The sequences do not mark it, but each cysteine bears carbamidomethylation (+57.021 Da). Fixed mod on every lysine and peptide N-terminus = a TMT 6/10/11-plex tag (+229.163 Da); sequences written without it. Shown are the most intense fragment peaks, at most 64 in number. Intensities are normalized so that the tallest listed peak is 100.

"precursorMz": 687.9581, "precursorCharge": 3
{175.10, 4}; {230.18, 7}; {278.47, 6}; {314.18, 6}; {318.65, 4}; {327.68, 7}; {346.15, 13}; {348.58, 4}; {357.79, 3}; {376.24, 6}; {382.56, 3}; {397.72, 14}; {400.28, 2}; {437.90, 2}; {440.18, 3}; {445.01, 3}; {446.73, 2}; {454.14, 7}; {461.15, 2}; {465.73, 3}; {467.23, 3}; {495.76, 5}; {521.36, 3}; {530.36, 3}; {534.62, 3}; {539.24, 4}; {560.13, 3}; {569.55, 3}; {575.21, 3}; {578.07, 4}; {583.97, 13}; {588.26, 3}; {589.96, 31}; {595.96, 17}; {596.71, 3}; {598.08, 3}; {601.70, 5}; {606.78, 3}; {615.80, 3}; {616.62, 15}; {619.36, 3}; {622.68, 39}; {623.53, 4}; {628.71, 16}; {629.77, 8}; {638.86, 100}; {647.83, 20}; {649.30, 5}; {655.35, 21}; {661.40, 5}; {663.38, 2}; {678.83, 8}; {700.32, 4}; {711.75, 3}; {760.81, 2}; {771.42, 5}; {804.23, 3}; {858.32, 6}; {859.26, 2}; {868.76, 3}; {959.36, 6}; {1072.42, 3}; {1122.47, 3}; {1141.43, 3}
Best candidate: S(ph)RTAS(ph)LTSAAS(ph)VDGNR (prob. 65%) / SRT(ph)AS(ph)LTSAAS(ph)VDGNR (prob. 25%)
The site of the modification is ambiguous.
From protein: Protein NDRG2 (NDRG2, Q9UN36) | Residues: 328-343 | Organism: Homo sapiens
Annotated peaks (top candidate): y_1 = 175.10; b_4-H3PO4(2+) = 314.18; y_3 = 346.15; b_5-H3PO4(2+) = 397.72; b_6-H3PO4(2+) = 454.14; y_4 = 461.15; y_5 = 560.13; b_9-H3PO4(2+) = 583.97; b_10-H3PO4(2+) = 619.36; prec-H3PO4(3+) = 655.35; y_7-H3PO4 = 700.32; y_8-H3PO4 = 771.42; y_9-H3PO4 = 858.32; y_9-H3PO4 iso1 = 859.26; y_10-H3PO4 = 959.36

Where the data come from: Sample source (organism): Homo sapiens. Recorded for this sample: material: liver biopsy; clinical group: chronic hepatitis C virus infection; treatment: before and after direct-acting antiviral therapy mixed in TMT plex. The measurements were made on Orbitrap Fusion. Low-resolution MS/MS; allow 0.5 m/z on fragment masses.